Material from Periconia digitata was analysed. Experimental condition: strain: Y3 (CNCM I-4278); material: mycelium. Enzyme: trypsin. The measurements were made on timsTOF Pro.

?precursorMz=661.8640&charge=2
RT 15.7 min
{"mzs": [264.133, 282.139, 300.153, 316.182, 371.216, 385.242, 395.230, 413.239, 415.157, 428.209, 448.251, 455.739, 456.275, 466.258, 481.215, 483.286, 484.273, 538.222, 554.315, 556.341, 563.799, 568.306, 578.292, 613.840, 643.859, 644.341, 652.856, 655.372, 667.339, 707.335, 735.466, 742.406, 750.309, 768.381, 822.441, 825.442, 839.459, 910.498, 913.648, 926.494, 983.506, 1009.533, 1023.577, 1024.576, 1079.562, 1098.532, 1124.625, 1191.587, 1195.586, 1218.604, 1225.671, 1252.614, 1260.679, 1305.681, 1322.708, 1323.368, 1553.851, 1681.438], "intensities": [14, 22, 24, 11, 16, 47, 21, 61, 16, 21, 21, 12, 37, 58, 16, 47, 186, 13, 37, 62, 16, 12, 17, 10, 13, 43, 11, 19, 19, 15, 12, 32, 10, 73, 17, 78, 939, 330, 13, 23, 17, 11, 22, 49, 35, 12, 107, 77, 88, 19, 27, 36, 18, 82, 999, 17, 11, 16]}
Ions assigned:
483.286: y5
655.372: y7
742.406: y8
839.459: y9
910.498: y10
1023.577: y11
1124.625: y12
1225.671: y13
300.153: b3
413.239: b4
484.273: b5
1079.562: b12
282.139: b3-H2O
395.230: b4-H2O
466.258: b5-H2O
822.441: b9-H2O
385.242: a4
652.856: p-H2O++
316.182: internal TTL
Candidates:
- PTTLAPSTAPAAPK (secure)
PTMs: none
Precursor neutral mass: 1321.713 Da
Order not shown by the fragments: T8-A9, P10-A12, P13-K14